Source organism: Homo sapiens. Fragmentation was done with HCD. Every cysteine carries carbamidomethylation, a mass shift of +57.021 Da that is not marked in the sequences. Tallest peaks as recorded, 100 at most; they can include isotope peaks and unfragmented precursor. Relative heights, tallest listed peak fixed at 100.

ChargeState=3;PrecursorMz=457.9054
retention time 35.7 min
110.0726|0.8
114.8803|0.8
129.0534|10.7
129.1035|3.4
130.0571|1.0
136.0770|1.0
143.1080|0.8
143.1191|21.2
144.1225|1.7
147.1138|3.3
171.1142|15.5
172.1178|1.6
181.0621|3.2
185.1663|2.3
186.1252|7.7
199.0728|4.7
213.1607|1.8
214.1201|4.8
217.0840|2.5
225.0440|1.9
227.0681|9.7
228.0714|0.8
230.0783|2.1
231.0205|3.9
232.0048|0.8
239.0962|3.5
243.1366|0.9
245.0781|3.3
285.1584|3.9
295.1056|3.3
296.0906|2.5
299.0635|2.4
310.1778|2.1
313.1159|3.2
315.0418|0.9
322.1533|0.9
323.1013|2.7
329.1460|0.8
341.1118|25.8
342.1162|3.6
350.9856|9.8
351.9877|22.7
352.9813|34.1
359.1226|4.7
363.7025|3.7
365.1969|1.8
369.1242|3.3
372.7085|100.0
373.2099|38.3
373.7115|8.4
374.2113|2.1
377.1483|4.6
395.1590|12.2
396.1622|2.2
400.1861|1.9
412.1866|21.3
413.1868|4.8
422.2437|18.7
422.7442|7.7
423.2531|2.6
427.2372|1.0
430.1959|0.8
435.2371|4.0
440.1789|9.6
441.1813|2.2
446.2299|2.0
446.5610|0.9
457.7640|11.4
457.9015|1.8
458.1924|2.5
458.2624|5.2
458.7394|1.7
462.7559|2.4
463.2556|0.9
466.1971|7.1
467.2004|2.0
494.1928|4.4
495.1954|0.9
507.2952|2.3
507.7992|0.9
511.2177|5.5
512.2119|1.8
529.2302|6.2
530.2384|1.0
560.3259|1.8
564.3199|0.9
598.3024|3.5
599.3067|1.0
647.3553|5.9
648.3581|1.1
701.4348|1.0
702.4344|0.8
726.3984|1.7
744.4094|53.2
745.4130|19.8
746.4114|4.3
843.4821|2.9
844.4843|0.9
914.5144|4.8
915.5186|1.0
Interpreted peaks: 147.1138 y(1); 310.1778 y(2); 560.3259 y(4); 647.3553 y(5); 744.4094 y(6); 372.7085 y(6)^2; 843.4821 y(7); 422.2437 y(7)^2; 914.5144 y(8); 507.2952 y(9)^2; 564.3199 y(10)^2; 245.0781 b(2); 359.1226 b(3); 529.2302 b(5); 129.1035 y(1)-H2O; 726.3984 y(6)-H2O; 363.7025 y(6)-H2O^2; 227.0681 b(2)-H2O; 341.1118 b(3)-H2O; 440.1789 b(4)-H2O; 511.2177 b(5)-H2O; 217.0840 a(2); 457.9015 parent^3; 143.1191 VA-CO internal; 171.1142 VA internal; 186.1252 NV-CO internal; 214.1201 NV internal; 230.0783 DN internal; 285.1584 NVA internal; 322.1533 PSH internal; 329.1460 DNV internal; 400.1861 DNVA internal; 435.2371 PSHL internal; 598.3024 PSHLY internal; 110.0726 imm(H); 136.0770 imm(Y); 144.1225 VA-CO internal+i; 172.1178 VA internal+i; 228.0714 b(2)-H2O+i; 342.1162 b(3)-H2O+i; 373.2099 y(6)^2+i; 373.7115 y(6)^2+2i; 374.2113 y(6)^2+3i; 422.7442 y(7)^2+i; 441.1813 b(4)-H2O+i; 507.7992 y(9)^2+i; 530.2384 b(5)+i; 599.3067 PSHLY internal+i; 648.3581 y(5)+i; 745.4130 y(6)+i; 746.4114 y(6)+2i; 844.4843 y(7)+i; 915.5186 y(8)+i
Likeliest peptide: EDNVAVPSHLYK
Estimated confidence: very high, 99%
Error: +8.3 ppm
Share of listed intensity explained: 67%
Bonds covered: 9 of 11
Taxon: Homo sapiens
Observed mass: 1370.694 Da
Order not fixed by the main ion series: E1-D2, H9-L10